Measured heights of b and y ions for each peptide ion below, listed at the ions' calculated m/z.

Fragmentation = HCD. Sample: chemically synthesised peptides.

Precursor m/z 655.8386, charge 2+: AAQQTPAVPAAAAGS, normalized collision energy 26
106.050   2 "y1"
143.081   4 "b2"
163.071   5 "y2"
234.108   7 "y3"
271.140   10 "b3"
305.146   5 "y4"
376.183   3 "y5"
399.199   8 "b4"
447.220   1 "y6"
500.246   40 "b5"
544.273   100 "y7"
597.299   1 "b6"
643.341   4 "y8"
668.336   4 "b7"
767.405   49 "b8"
811.431   21 "y10"
864.457   1 "b9"
912.479   3 "y11"
935.495   5 "b10"
1006.532   5 "b11"
1040.537   1 "y12"
1077.569   5 "b12"
1148.606   1 "b13"

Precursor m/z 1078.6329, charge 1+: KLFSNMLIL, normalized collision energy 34
242.186   9 "b2"
245.186   3 "y2"
389.255   23 "b3"
476.287   17 "b4"
590.330   18 "b5"
721.370   59 "b6"
834.454   100 "b7"
947.538   62 "b8"

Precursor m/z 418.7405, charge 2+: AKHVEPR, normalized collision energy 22
175.119   3 "y1"
200.139   27 "b2"
272.172   32 "y2"
319.174   100 "y5++"
337.198   6 "b3"
383.222   3 "y6++"
401.214   15 "y3"
436.267   2 "b4"
500.283   26 "y4"
565.309   19 "b5"
637.342   46 "y5"